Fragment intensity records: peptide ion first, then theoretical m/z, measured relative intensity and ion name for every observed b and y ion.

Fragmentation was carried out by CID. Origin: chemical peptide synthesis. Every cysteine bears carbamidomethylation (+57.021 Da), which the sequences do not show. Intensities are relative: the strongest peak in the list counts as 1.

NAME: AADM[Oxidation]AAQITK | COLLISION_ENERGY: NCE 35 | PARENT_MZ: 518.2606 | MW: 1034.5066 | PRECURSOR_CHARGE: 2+
248.160[0.196] [y2]
258.108[0.177] [b3]
361.245[0.255] [y3]
389.710[0.078] [y7^2]
405.144[0.157] [b4]
447.223[1.000] [y8^2]
476.181[0.745] [b5]
482.742[0.255] [y9^2]
489.303[0.392] [y4]
547.218[0.157] [b6]
560.340[0.431] [y5]
631.377[0.431] [y6]
675.277[0.196] [b7]
778.413[0.157] [y7]
788.361[0.294] [b8]
889.408[0.274] [b9]
893.440[0.255] [y8]

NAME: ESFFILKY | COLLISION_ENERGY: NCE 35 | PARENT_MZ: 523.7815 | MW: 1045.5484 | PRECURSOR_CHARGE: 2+
182.081[0.430] [y1]
217.082[0.030] [b2]
310.176[0.630] [y2]
364.150[0.020] [b3]
415.744[0.080] [y6^2]
423.260[1.000] [y3]
433.245[0.120] [b7^2]
459.260[0.010] [y7^2]
511.219[0.040] [b4]
536.344[0.440] [y4]
624.303[0.060] [b5]
683.413[0.140] [y5]
737.387[0.200] [b6]
830.481[0.080] [y6]
865.482[0.310] [b7]

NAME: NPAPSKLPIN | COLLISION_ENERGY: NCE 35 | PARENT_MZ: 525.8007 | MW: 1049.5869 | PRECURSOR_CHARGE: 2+
212.103[0.320] [b2]
246.145[0.020] [y2]
283.140[0.290] [b3]
343.198[0.090] [y3]
354.706[0.020] [b7^2]
380.193[0.010] [b4]
384.734[0.070] [y7^2]
403.232[0.070] [b8^2]
420.253[0.260] [y8^2]
456.282[0.040] [y4]
459.774[0.130] [b9^2]
467.225[0.040] [b5]
468.779[0.220] [y9^2]
595.320[0.030] [b6]
671.409[0.040] [y6]
708.404[0.090] [b7]
768.461[1.000] [y7]
805.457[0.010] [b8]
839.499[0.060] [y8]
918.541[0.090] [b9]
936.551[0.020] [y9]

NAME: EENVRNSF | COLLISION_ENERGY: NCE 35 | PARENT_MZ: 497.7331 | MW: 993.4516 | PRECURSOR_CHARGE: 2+
166.086[0.190] [y1]
253.118[0.130] [y2]
259.092[0.060] [b2]
367.161[0.070] [y3]
368.690[0.080] [y6^2]
373.135[0.020] [b3]
415.194[0.090] [b7^2]
472.204[0.280] [b4]
523.262[1.000] [y4]
622.331[0.100] [y5]
628.305[0.050] [b5]
736.374[0.190] [y6]
742.348[0.040] [b6]
829.380[0.060] [b7]

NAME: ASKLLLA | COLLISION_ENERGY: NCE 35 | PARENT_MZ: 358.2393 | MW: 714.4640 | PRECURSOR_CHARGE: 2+
159.076[0.293] [b2]
203.139[0.390] [y2]
279.205[0.146] [y5^2]
287.171[0.195] [b3]
313.715[0.927] [b6^2]
316.223[0.073] [y3]
400.255[0.073] [b4]
429.307[0.073] [y4]
513.340[0.585] [b5]
557.402[0.829] [y5]
626.424[1.000] [b6]
644.434[0.244] [y6]

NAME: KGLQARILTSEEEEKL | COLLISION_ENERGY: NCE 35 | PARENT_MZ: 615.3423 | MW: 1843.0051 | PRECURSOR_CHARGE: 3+
260.197[0.060] [y2]
327.706[0.010] [b6^2]
388.687[0.020] [y6^2]
389.239[0.090] [y3]
427.266[0.020] [b4]
432.203[0.030] [y7^2]
440.790[0.050] [b8^2]
491.314[0.030] [b9^2]
498.303[0.020] [b5]
518.282[0.050] [y4]
534.830[0.030] [b10^2]
599.351[0.140] [b11^2]
647.325[0.040] [y5]
654.405[0.020] [b6]
663.872[0.180] [b12^2]
673.862[0.010] [y11^2]
709.380[0.060] [y12^2]
728.394[0.580] [b13^2]
767.489[0.020] [b7]
773.410[0.080] [y13^2]
776.367[0.020] [y6]
792.915[1.000] [b14^2]
829.952[0.060] [y14^2]
856.963[0.290] [b15^2]
858.462[0.600] [y15^2]
863.399[0.060] [y7]
880.573[0.030] [b8]
964.447[0.050] [y8]
981.620[0.010] [b9]

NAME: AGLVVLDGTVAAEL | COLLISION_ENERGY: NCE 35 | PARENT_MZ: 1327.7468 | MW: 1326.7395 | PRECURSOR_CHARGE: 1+
440.287[0.040] [b5]
553.371[0.090] [b6]
660.356[0.020] [y7]
668.398[0.080] [b7]
725.419[0.040] [b8]
775.383[0.040] [y8]
826.467[0.150] [b9]
888.467[0.060] [y9]
925.535[0.330] [b10]
987.536[0.020] [y10]
996.572[0.430] [b11]
1067.609[0.610] [b12]
1086.604[0.020] [y11]
1196.652[1.000] [b13]
1199.688[0.020] [y12]

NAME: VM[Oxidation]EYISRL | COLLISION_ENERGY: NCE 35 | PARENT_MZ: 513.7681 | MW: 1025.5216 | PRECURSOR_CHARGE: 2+
247.111[0.260] [b2]
288.203[0.060] [y2]
375.235[0.290] [y3]
376.154[0.230] [b3]
448.221[0.590] [b7^2]
464.234[0.210] [y7^2]
488.319[0.260] [y4]
539.217[0.090] [b4]
651.382[0.300] [y5]
652.301[0.210] [b5]
739.333[0.010] [b6]
780.425[1.000] [y6]
895.434[0.010] [b7]
927.460[0.040] [y7]

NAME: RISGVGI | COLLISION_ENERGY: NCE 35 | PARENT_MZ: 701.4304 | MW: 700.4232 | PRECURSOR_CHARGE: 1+
270.192[0.180] [b2]
288.192[0.060] [y3]
345.213[0.060] [y4]
357.224[0.230] [b3]
414.246[0.330] [b4]
432.245[0.190] [y5]
513.314[0.550] [b5]
545.329[0.120] [y6]
570.336[1.000] [b6]

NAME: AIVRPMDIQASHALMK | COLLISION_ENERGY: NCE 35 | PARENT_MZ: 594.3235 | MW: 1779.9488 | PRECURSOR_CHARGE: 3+
185.128[0.040] [b2]
278.153[0.080] [y2]
300.170[0.030] [y5^2]
343.686[0.080] [y6^2]
379.205[0.070] [y7^2]
391.237[0.060] [y3]
392.213[0.080] [b7^2]
440.298[0.070] [b4]
443.234[0.060] [y8^2]
448.755[0.240] [b8^2]
462.274[0.110] [y4]
499.776[0.670] [y9^2]
512.784[0.200] [b9^2]
548.303[0.180] [b10^2]
557.290[0.040] [y10^2]
599.333[0.100] [y5]
660.348[0.110] [b12^2]
668.391[0.080] [b6]
671.336[0.070] [y12^2]
686.365[0.460] [y6]
695.867[0.360] [b13^2]
749.387[0.090] [y13^2]
752.409[0.750] [b14^2]
757.403[0.770] [y7]
783.418[1.000] [b7]
798.921[0.720] [y14^2]
817.929[0.490] [b15^2]
855.463[0.020] [y15^2]
885.461[0.200] [y8]
896.502[0.310] [b8]
998.545[0.020] [y9]
1024.561[0.070] [b9]
1095.598[0.040] [b10]
1182.630[0.030] [b11]

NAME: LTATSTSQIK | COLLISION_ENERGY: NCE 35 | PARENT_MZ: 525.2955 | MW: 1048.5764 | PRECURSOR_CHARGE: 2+
215.139[0.269] [b2]
260.197[0.045] [y2]
286.176[0.015] [b3]
387.224[0.134] [b4]
388.255[0.045] [y3]
418.230[0.060] [y8^2]
468.753[0.060] [y9^2]
474.256[0.060] [b5]
475.287[0.134] [y4]
575.304[0.030] [b6]
576.335[0.179] [y5]
663.367[0.358] [y6]
764.415[0.373] [y7]
790.394[0.030] [b8]
835.452[1.000] [y8]
903.478[0.090] [b9]
936.500[0.075] [y9]

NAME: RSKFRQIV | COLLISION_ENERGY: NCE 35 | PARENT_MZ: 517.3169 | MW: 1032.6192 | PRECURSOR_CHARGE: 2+
231.170[0.030] [y2]
244.140[0.030] [b2]
260.156[0.010] [b4^2]
338.206[0.220] [b5^2]
359.229[0.020] [y3]
372.235[0.140] [b3]
395.750[0.020] [y6^2]
402.235[0.430] [b6^2]
439.266[0.080] [y7^2]
458.777[1.000] [b7^2]
662.398[0.110] [y5]
675.405[0.090] [b5]
790.493[0.110] [y6]
877.525[0.330] [y7]

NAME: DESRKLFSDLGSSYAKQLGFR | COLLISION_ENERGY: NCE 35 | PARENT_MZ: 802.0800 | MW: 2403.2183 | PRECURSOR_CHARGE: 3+
322.187[0.048] [y2]
332.109[0.048] [b3]
365.198[0.024] [b6^2]
374.727[0.048] [y6^2]
379.209[0.214] [y3]
410.245[0.048] [y7^2]
438.732[0.024] [b7^2]
482.248[0.048] [b8^2]
488.210[0.119] [b4]
492.293[0.405] [y4]
535.293[0.119] [y9^2]
539.762[0.143] [b9^2]
578.809[0.143] [y10^2]
596.304[0.071] [b10^2]
607.320[0.262] [y11^2]
616.305[0.143] [b5]
620.352[0.643] [y5]
624.815[0.095] [b11^2]
663.862[0.762] [y12^2]
668.331[0.119] [b12^2]
711.847[0.191] [b13^2]
721.375[1.000] [y13^2]
729.389[0.167] [b6]
748.446[0.786] [y6]
764.891[0.333] [y14^2]
793.378[0.357] [b14^2]
819.484[0.762] [y7]
828.897[0.095] [b15^2]
838.426[0.167] [y15^2]
876.457[0.119] [b7]
892.944[0.381] [b16^2]
894.968[0.143] [y16^2]
956.974[0.167] [b17^2]
959.015[0.167] [y17^2]
963.489[0.143] [b8]
982.547[0.476] [y8]
1013.516[0.262] [b18^2]
1037.066[0.048] [y18^2]
1042.026[0.095] [b19^2]
1069.579[0.333] [y9]
1078.516[0.691] [b9]
1080.582[0.143] [y19^2]
1115.561[0.286] [b20^2]
1156.611[0.238] [y10]
1191.600[0.119] [b10]
1213.632[0.381] [y11]
1248.622[0.095] [b11]
1326.716[0.071] [y12]
1335.654[0.024] [b12]
1585.749[0.048] [b14]
1656.786[0.024] [b15]